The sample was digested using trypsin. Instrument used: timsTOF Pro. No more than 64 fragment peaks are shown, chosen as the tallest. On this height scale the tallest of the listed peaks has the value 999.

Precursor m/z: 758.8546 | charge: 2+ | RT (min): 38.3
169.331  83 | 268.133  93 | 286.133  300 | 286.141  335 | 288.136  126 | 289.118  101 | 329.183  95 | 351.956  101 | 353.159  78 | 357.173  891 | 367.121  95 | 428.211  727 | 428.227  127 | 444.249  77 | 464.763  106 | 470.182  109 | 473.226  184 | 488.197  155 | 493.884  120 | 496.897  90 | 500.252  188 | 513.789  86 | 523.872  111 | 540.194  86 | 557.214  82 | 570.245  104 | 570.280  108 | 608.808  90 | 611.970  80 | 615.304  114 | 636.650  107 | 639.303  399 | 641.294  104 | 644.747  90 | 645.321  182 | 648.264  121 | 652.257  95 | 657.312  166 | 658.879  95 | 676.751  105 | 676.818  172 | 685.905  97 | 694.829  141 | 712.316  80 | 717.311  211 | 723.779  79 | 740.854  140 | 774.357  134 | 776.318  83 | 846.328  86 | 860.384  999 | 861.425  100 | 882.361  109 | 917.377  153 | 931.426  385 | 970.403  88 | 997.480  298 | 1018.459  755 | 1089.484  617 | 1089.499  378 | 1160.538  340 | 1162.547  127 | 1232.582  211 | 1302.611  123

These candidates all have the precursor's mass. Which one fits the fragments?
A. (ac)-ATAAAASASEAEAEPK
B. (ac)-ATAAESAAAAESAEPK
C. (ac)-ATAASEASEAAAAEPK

A, i.e. (ac)-ATAAAASASEAEAEPK. Matched ions (b and y): 11 for A, 5 for B and 5 for C.

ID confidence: 99%
Peak labels: 444.249 is y4 | 860.384 is y8 | 931.426 is y9 | 1018.459 is y10 | 1089.499 is y11 | 1160.538 is y12 | 1302.611 is y14 | 286.141 is b3 | 357.173 is b4 | 428.211 is b5 | 657.312 is b8 | 268.133 is b3-H2O | 639.303 is b8-H2O